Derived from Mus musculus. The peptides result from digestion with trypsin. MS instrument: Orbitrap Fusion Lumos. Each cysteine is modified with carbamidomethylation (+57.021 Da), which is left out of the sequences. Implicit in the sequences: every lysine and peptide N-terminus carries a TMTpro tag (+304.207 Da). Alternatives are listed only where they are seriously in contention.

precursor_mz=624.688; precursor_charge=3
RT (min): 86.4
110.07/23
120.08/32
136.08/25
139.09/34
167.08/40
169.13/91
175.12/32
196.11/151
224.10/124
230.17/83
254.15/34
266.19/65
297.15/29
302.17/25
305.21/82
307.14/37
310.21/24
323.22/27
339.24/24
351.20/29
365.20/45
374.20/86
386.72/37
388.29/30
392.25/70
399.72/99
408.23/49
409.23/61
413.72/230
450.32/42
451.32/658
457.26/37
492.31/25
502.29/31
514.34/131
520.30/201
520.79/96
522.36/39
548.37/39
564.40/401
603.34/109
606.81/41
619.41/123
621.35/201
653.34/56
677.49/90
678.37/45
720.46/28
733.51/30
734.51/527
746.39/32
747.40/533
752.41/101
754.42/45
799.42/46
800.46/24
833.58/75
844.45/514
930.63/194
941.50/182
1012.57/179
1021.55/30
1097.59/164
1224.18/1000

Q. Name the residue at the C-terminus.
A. K = lysine.

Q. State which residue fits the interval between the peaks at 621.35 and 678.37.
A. Taking the difference yields 57.02, in agreement with glycine (G), residue mass 57.02.

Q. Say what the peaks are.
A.
mz,ion
451.32,y1 +K
564.40,y2 +I
677.49,y3 +L
734.51,y4 +G
833.58,y5 +V
930.63,y6 +P
514.34,y7^2 +P
392.25,b1 +S
520.30,b2 +Q
621.35,b3 +T
678.37,b4 +G
502.29,b2-H2O
603.34,b3-H2O
747.40,b5-H3PO4
844.45,b6-H3PO4
941.50,b7-H3PO4
1097.59,b9-H3PO4
492.31,a2
254.15,int PVG
351.20,int PPVG
305.21,intact tag

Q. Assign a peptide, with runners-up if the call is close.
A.
* SQTGS[Phospho]PPVGLIK (0.99)